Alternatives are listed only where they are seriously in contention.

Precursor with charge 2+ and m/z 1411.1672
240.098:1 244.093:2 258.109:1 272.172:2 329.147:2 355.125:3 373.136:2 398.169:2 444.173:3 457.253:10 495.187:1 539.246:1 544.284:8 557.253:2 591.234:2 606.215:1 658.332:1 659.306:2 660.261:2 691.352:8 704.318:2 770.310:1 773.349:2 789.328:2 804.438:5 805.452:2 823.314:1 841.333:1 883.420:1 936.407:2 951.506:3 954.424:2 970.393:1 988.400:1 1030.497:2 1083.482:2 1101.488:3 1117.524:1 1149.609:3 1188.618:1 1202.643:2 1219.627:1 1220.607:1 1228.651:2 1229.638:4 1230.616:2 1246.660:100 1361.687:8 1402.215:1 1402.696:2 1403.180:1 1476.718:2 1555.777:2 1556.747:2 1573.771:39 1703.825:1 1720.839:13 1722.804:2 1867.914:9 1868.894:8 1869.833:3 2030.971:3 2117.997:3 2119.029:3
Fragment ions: 1246.660 [y11]; 1573.771 [y14]; 1720.839 [y15]; 457.253 [y4]; 1867.914 [y16]; 691.352 [y6]; 544.284 [y5]; 1361.687 [y12]; 804.438 [y7]; 1229.638 [y11-NH3]; 2030.971 [y17]; 2117.997 [y18]; 1149.609 [y10]; 1101.488 [b9]; 444.173 [int(AEQD)]; 951.506 [y8]; 355.125 [int(EQD-H2O)]; 557.253 [b5]; 954.424 [b8]; 936.407 [b8-H2O]; 1556.747 [y14-NH3]; 704.318 [b6]; 1083.482 [b9-H2O]; 1228.651 [y11-H2O]; 244.093 [int(QD)]; 773.349 [b7-H2O]; 373.136 [int(EQD)]; 1476.718 [y13]; 329.147 [int(AEQ)]; 398.169 [int(FSY)]; 240.098 [int(EQ-H2O)]; 539.246 [b5-H2O]; 1703.825 [y15-NH3]; 258.109 [int(EQ)]
Possible identities:
1. IAEQDFSYFFPDDPPTFIFSPANR: near certain, 99%
Modifications: none
Elemental formula: C134H181N29O39
Error: +4.5 ppm
Backbone bonds with an ion: 15 of 23
Protein match: Bromodomain adjacent to zinc finger domain protein 1A (BAZ1A, Q9NRL2)
Residues: 251-274
Neutral mass: 2820.320 Da
Stretches of unproven order: I1-D5, P15-T16, P21-R24

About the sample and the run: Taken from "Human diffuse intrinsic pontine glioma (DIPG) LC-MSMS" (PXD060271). Sampled organism(s): Homo sapiens. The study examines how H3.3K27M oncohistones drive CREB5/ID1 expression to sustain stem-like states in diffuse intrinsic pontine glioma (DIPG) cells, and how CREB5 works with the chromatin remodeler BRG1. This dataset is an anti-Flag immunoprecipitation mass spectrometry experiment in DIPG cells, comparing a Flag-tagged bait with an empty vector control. Digestion enzyme: trypsin. Recorded with HCD fragmentation (instrument: Q Exactive HF).